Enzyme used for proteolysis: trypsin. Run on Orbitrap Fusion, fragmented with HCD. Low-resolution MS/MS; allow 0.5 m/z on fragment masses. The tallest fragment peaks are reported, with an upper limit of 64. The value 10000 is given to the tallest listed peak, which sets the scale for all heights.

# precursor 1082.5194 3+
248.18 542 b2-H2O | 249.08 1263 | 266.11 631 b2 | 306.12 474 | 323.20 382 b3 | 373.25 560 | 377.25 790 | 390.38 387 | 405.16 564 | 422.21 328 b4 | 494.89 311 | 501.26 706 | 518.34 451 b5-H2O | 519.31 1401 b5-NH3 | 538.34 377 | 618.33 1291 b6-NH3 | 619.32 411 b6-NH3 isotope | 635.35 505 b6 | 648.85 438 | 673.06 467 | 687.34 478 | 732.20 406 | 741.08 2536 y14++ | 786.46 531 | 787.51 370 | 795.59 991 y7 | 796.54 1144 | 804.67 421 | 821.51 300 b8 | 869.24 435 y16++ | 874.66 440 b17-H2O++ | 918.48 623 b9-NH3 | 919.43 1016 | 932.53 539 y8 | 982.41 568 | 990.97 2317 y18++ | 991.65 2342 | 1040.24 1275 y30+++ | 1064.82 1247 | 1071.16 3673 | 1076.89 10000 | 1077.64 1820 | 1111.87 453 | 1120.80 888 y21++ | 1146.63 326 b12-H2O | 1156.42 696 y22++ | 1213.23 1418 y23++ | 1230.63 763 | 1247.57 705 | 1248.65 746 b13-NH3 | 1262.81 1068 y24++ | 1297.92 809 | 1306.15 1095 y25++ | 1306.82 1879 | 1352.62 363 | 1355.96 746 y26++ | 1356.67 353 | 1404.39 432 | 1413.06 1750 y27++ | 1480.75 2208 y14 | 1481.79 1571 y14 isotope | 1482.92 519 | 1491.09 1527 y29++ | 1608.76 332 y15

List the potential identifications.
#1 QHGVNVSVNASATPFQQPSGYGSHGYNTGRK (confidence 99%)

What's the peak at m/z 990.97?
mz=990.97; ion=y18++; description=the last 18 residues (PFQQPSGYGSHGYNTGRK), charge 2+

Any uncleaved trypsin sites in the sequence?
missed=1; after R30.